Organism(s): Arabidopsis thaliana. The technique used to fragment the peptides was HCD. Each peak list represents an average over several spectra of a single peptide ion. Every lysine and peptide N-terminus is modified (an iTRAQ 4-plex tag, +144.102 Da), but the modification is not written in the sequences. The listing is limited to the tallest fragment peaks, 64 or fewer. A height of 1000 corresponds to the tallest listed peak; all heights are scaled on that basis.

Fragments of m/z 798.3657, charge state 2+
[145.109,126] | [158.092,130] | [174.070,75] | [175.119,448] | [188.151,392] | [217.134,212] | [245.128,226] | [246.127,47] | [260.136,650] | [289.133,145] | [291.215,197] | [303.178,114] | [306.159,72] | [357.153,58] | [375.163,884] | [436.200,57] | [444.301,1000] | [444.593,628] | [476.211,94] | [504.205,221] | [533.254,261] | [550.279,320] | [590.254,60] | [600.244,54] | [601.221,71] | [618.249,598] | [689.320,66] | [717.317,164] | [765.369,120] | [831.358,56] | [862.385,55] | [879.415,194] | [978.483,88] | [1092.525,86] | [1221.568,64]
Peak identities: 375.163 = b2; 260.136 = b1; 618.249 = b4; 175.119 = y1; 550.279 = y4; 533.254 = y4-NH3; 245.128 = int(PF); 504.205 = b3; 217.134 = int(PF-CO); 879.415 = y7; 717.317 = b5; 289.133 = y2-NH3; 158.092 = y1-NH3; 145.109 = cleaved tag; 765.369 = y6; 476.211 = a3; 978.483 = y8; 1092.525 = y9; 306.159 = y2; 601.221 = b4-NH3; 689.320 = a5; 1221.568 = y10; 590.254 = a4; 357.153 = b2-H2O; 436.200 = y3-NH3; 831.358 = b6; 862.385 = y7-NH3; 600.244 = b4-H2O; 246.127 = int(PF) isotope
Proposed sequence: DDENVNSQPFMR (secure)
Backbone bonds with an ion: 9 of 11; Residues the ladder does not order: S7-Q8, P9-F10